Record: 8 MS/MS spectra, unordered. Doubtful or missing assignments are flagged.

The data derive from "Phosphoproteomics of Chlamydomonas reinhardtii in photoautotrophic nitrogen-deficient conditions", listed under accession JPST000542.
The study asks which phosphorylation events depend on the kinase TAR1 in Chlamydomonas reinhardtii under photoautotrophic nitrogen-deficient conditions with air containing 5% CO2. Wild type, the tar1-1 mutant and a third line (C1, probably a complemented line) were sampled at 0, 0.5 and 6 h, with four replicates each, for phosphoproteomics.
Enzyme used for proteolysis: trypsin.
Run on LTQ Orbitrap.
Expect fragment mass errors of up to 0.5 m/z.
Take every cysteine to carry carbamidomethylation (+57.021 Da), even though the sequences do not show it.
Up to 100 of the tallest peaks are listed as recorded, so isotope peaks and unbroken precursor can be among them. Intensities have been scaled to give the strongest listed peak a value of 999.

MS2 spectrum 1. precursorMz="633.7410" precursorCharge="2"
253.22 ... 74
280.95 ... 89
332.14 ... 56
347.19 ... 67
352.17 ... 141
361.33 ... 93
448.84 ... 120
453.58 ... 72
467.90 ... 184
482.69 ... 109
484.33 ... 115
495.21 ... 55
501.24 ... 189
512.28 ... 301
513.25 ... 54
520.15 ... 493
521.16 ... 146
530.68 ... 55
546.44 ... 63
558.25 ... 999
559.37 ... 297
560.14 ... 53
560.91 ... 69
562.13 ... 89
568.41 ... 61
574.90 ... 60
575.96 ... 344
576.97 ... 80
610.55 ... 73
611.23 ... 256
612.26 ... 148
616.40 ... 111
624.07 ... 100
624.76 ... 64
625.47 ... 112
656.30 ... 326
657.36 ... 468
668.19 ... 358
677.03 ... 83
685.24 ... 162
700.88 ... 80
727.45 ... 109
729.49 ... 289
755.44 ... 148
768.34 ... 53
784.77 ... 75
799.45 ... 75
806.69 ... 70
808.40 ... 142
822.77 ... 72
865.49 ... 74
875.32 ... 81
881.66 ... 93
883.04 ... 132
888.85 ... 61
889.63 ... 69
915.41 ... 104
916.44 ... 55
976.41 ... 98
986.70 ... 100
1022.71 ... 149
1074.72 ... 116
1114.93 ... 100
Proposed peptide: (ac)-T(ph)GASGNGSKAS(ph)K - 55% or (ac)-TGAS(ph)GNGSKAS(ph)K - 35%
Positional isomers that this scan does not fully resolve.
Interpreted peaks for the leading candidate: 253.22 -> a2, 280.95 -> b2, 352.17 -> b3, 495.21 -> y4-H2O, 512.28 -> b6-H3PO4, 624.76 -> parent-H2O^2+, 656.30 -> b8-H3PO4, 657.36 -> y6, 865.49 -> b9-NH3, 915.41 -> y9, 916.44 -> y9 isotope

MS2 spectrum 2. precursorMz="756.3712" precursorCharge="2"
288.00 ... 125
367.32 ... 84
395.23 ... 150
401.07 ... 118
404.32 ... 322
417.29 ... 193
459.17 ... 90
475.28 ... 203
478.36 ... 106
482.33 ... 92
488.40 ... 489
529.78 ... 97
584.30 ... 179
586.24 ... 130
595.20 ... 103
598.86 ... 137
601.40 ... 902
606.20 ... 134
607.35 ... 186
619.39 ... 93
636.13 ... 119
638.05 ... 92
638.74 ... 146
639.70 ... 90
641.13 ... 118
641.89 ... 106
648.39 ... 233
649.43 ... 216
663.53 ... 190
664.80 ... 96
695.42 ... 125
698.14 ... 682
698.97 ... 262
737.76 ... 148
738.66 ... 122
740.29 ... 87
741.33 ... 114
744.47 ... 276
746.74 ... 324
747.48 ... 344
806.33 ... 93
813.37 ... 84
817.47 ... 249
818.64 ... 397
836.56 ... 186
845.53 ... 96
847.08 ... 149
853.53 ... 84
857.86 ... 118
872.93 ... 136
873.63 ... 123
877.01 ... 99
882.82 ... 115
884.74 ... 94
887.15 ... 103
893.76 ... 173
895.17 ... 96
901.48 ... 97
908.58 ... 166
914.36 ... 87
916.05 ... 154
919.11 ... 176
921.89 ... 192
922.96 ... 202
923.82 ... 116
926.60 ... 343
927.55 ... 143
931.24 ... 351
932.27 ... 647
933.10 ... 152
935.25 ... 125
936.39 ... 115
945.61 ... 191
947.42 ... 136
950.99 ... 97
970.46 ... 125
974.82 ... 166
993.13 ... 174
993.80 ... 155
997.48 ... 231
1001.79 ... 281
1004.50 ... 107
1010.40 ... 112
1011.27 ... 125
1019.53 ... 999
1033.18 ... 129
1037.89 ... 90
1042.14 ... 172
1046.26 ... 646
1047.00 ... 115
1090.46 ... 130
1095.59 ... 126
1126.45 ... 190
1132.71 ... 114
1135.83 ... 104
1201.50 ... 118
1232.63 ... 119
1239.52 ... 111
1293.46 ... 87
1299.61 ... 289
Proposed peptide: VLS(ph)LSDDTIAEIR - 99%
Interpreted peaks: 395.23 -> b4-H3PO4, 417.29 -> y3, 475.28 -> b4-H2O, 482.33 -> b5-H3PO4, 488.40 -> y4, 601.40 -> y5, 695.42 -> b6, 747.48 -> parent-H2O^2+, 813.37 -> b8-H3PO4, 817.47 -> y7, 926.60 -> b9-H3PO4, 927.55 -> b9-H3PO4 isotope, 997.48 -> b10-H3PO4, 1019.53 -> y9, 1095.59 -> b10, 1132.71 -> y10, 1299.61 -> y11

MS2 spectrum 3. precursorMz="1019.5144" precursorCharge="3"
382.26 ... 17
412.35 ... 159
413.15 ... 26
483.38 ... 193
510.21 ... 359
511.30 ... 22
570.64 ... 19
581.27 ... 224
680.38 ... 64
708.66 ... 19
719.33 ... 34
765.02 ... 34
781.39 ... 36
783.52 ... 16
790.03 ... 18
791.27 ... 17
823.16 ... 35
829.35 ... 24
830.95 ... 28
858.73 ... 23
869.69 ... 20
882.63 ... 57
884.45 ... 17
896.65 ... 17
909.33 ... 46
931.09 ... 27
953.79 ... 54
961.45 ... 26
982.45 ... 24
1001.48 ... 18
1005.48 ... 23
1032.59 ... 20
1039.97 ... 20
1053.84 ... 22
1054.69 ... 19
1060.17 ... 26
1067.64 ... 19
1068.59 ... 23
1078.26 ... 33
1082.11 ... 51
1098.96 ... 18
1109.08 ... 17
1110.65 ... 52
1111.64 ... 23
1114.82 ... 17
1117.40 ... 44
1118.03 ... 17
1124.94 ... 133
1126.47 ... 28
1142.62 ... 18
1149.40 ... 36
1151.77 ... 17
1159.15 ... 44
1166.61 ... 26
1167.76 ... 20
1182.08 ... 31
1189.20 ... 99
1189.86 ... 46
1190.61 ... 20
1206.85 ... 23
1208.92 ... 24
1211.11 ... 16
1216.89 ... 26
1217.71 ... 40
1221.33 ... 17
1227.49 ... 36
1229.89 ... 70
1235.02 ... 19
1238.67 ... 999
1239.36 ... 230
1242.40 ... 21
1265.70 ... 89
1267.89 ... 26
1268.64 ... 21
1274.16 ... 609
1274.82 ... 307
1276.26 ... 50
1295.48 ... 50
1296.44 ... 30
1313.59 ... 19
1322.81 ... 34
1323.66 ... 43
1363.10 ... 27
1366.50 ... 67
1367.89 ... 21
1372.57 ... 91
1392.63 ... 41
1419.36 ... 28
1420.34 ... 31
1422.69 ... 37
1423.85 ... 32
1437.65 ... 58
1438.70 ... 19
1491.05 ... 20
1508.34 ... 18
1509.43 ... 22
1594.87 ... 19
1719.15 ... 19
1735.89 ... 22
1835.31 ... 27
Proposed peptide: EALPVDTDAAQALAAAQVVATELQVAPAS(ph)R - 99%
Interpreted peaks: 412.35 -> y8-H3PO4^2+ or y4-H3PO4, 483.38 -> y5-H3PO4 or b10-H2O^2+, 510.21 -> y4 or b5, 581.27 -> y5, 680.38 -> y6, 719.33 -> b15^2+, 1068.59 -> b22^2+, 1124.94 -> b23^2+, 1189.20 -> b24^2+, 1238.67 -> b25^2+, 1274.16 -> y25^2+ or b26^2+, 1295.48 -> b13, 1296.44 -> b13 isotope, 1366.50 -> b14, 1372.57 -> y27^2+, 1392.63 -> b29-H3PO4^2+, 1437.65 -> b15, 1438.70 -> b15 isotope, 1735.89 -> b18

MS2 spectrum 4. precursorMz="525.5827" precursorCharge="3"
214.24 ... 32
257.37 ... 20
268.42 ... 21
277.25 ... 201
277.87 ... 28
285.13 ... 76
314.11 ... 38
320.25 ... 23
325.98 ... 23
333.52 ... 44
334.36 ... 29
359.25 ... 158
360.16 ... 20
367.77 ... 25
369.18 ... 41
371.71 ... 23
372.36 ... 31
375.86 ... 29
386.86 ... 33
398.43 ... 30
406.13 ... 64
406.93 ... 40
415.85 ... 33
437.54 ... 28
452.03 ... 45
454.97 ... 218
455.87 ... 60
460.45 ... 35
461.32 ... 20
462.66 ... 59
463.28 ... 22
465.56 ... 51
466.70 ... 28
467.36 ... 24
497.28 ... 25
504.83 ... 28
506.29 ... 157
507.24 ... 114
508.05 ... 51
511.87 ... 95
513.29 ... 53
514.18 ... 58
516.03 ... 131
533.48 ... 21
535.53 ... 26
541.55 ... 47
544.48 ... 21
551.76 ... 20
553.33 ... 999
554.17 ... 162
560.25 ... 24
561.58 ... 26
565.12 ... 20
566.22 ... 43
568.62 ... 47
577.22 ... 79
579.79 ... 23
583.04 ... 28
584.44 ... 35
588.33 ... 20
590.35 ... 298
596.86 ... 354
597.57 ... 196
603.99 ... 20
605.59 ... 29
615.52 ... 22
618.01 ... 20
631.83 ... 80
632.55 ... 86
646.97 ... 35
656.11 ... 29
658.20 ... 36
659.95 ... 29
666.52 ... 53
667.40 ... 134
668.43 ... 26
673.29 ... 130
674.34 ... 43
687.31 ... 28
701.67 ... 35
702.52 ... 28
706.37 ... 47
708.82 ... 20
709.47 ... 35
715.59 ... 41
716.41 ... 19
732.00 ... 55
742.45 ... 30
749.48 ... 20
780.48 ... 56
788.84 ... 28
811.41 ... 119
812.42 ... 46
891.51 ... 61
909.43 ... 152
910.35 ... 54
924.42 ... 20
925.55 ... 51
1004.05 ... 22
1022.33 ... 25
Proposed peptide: SGS(ph)ASLPSAAIPSGHR - 55% or S(ph)GSASLPSAAIPSGHR - 40%
Positional isomers that this scan does not fully resolve.
Interpreted peaks for the leading candidate: 277.25 -> y5^2+, 285.13 -> b4-H3PO4, 511.87 -> b11^2+, 553.33 -> y5, 554.17 -> y5 isotope, 596.86 -> y12^2+, 632.55 -> y13^2+ or b14^2+, 666.52 -> y6, 811.41 -> b10-H3PO4, 812.42 -> b10-H3PO4 isotope, 909.43 -> b10, 910.35 -> b10 isotope, 924.42 -> b11-H3PO4

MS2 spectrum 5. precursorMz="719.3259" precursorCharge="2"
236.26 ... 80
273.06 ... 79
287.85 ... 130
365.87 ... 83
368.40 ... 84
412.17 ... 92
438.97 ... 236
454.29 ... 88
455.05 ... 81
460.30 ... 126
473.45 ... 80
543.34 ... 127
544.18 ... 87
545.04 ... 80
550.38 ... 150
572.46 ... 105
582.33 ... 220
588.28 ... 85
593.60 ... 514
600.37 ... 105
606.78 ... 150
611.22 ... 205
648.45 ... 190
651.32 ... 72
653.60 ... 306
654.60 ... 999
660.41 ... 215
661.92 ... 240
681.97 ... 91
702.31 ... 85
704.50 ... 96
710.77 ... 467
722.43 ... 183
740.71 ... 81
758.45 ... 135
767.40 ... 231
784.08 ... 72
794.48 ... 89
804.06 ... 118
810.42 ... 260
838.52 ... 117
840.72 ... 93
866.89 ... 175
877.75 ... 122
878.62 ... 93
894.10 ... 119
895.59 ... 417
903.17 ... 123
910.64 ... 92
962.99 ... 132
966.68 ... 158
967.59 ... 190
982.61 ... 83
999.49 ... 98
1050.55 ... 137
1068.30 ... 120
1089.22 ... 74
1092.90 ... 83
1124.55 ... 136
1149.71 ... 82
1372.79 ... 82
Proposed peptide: ANGASAAGASGLAS(ph)PR - 99%
Interpreted peaks: 454.29 -> b6-H2O, 543.34 -> b7, 582.33 -> b8-H2O or y6-H3PO4, 600.37 -> b8, 710.77 -> parent-H2O^2+, 758.45 -> b10, 767.40 -> y7, 838.52 -> y8, 895.59 -> y9, 982.61 -> b13-NH3, 999.49 -> b13, 1124.55 -> y12

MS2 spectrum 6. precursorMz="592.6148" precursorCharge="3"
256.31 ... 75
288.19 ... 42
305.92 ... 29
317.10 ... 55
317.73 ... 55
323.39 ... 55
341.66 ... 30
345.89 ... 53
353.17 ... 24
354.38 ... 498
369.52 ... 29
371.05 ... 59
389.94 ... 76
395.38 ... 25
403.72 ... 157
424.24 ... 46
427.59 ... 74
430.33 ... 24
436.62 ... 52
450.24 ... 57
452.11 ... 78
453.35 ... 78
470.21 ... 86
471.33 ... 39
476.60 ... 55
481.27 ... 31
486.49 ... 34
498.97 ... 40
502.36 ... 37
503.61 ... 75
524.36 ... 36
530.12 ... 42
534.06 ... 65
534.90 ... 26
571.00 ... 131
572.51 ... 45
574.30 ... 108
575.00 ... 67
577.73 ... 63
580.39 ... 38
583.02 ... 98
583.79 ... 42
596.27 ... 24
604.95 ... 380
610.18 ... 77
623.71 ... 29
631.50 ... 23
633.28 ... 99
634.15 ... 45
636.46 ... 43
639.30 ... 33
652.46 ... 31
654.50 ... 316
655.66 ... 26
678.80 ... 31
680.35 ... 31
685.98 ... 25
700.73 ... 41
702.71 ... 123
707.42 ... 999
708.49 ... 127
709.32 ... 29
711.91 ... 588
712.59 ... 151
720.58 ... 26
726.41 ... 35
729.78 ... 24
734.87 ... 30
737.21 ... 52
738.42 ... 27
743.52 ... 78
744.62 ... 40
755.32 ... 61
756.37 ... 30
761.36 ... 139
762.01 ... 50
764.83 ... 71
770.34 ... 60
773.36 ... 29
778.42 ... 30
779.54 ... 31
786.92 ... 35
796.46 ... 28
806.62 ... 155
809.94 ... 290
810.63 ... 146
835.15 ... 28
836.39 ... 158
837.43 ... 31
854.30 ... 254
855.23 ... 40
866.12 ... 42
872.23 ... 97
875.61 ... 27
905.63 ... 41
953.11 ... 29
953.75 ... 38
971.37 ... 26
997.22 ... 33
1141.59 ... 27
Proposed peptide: S(ph)SVDVDSTVVPNAHLR - 65% or SS(ph)VDVDSTVVPNAHLR - 35%
Positional isomers that this scan does not fully resolve.
Interpreted peaks for the leading candidate: 288.19 -> y2, 354.38 -> y6^2+ or b3, 403.72 -> y11^3+ or y7^2+, 470.21 -> b5-H3PO4, 604.95 -> y11^2+, 654.50 -> y12^2+, 707.42 -> y6, 708.49 -> y6 isotope, 711.91 -> y13^2+, 761.36 -> y14^2+, 770.34 -> b7, 773.36 -> b8-H3PO4, 806.62 -> y7, 905.63 -> y8

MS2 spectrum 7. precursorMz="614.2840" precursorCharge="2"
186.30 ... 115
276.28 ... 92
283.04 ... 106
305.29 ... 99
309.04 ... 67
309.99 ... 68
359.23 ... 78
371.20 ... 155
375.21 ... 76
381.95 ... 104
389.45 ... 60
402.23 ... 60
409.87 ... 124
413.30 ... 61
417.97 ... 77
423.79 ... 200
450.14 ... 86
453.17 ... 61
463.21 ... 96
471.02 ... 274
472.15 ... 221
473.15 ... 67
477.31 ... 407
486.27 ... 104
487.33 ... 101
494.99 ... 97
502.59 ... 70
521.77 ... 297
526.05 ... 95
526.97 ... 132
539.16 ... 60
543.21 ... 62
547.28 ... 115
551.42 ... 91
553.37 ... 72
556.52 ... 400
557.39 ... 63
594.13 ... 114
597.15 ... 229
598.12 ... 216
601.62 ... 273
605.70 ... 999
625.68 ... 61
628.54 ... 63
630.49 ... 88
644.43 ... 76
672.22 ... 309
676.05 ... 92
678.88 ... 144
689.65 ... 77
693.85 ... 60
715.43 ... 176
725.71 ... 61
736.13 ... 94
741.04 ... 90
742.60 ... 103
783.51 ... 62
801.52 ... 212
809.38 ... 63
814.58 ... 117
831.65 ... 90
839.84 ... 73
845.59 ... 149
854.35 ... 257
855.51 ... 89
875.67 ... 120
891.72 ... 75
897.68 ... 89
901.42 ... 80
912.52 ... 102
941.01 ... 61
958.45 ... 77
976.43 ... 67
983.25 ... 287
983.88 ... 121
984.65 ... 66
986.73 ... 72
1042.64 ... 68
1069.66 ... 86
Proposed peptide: ANLQESIS(ph)ASK - 80% or ANLQES(ph)ISASK - 10% or ANLQESISAS(ph)K - 5%
Positional isomers that this scan does not fully resolve.
Interpreted peaks for the leading candidate: 186.30 -> b2, 305.29 -> y3, 556.52 -> b5, 557.39 -> b5 isotope, 605.70 -> parent-H2O^2+, 672.22 -> y6, 783.51 -> y7-H2O, 801.52 -> y7, 831.65 -> y8-H3PO4, 912.52 -> y8-NH3, 976.43 -> b9-H2O, 1042.64 -> y9

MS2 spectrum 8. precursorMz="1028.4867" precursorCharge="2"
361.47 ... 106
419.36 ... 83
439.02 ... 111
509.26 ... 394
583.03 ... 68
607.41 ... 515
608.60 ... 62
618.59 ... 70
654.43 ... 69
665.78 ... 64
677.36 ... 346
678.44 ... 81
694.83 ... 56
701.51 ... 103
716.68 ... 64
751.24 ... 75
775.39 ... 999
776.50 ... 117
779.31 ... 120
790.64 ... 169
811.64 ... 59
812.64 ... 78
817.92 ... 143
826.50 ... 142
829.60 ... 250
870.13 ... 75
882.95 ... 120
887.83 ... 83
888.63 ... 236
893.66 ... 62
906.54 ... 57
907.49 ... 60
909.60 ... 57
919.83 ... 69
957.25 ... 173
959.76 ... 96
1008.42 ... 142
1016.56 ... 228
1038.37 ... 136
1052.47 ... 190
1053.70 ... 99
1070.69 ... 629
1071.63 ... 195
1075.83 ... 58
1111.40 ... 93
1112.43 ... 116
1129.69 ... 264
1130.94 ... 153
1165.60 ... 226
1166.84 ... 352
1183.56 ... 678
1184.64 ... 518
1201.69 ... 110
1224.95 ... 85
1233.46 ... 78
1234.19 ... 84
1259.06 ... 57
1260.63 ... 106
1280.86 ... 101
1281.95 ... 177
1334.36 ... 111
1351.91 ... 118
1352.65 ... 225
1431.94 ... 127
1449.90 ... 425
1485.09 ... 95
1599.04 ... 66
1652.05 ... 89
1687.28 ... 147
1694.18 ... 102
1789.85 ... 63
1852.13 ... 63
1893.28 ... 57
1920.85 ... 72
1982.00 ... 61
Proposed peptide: GSFIS(ph)GGLGALGALPAPAS(ph)PR - 98%
Interpreted peaks: 607.41 -> y5, 608.60 -> y5 isotope, 665.78 -> y15-H3PO4^2+, 677.36 -> y7-H3PO4, 701.51 -> b8-H3PO4, 775.39 -> y7, 776.50 -> y7 isotope, 790.64 -> y8-H3PO4, 826.50 -> y17^2+, 829.60 -> b10-H3PO4, 882.95 -> y18^2+, 888.63 -> y8, 907.49 -> y19-H3PO4^2+, 909.60 -> b10-H2O, 959.76 -> y9, 1016.56 -> y10, 1070.69 -> b13-H3PO4, 1071.63 -> b13-H3PO4 isotope, 1129.69 -> y11, 1280.86 -> b15-H3PO4, 1281.95 -> b14, 1351.91 -> b16-H3PO4, 1431.94 -> b16-H2O, 1449.90 -> b16, 1485.09 -> y16, 1652.05 -> y17, 1982.00 -> y20-NH3